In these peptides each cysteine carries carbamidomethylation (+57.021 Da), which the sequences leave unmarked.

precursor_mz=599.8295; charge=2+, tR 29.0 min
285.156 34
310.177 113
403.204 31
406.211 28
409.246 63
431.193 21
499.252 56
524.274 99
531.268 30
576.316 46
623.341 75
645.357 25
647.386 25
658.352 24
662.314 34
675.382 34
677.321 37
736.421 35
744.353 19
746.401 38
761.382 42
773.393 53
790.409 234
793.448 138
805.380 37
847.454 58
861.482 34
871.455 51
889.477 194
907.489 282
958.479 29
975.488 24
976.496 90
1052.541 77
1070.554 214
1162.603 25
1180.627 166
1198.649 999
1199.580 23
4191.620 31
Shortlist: {"KYNGLVDVYK": 0.99}
Modified residues: none | Elemental formula: C56H87N13O16 | Theoretical neutral mass: 1197.6394 Da | Mass error: +4.2 ppm | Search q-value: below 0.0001 | From protein: ADP/ATP translocase (EDS130_LOCUS9690, A0A813ZHV1) | Neutral mass: 1197.644 Da | Stretches of unproven order: none
Labelled peaks:
m/z 285.16: int. NGL
m/z 310.18: y2
m/z 406.21: b3
m/z 409.25: y3
m/z 524.27: y4
m/z 576.32: b5
m/z 623.34: y5
m/z 647.39: a6
m/z 658.35: b6-NH3
m/z 675.38: b6
m/z 736.42: y6
m/z 773.39: b7-NH3
m/z 790.41: b7
m/z 793.45: y7
m/z 861.48: a8
m/z 889.48: b8
m/z 907.49: y8
m/z 1052.54: b9
m/z 1070.55: y9
m/z 1198.65: precursor

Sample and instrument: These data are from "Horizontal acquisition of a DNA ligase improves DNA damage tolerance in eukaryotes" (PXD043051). The sample under study is from Adineta vaga. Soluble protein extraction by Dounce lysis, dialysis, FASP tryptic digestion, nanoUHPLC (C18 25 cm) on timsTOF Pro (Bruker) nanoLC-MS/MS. Experimental condition: material: whole animal soluble protein extract. Enzymatic digestion was performed using trypsin. MS instrument: timsTOF Pro.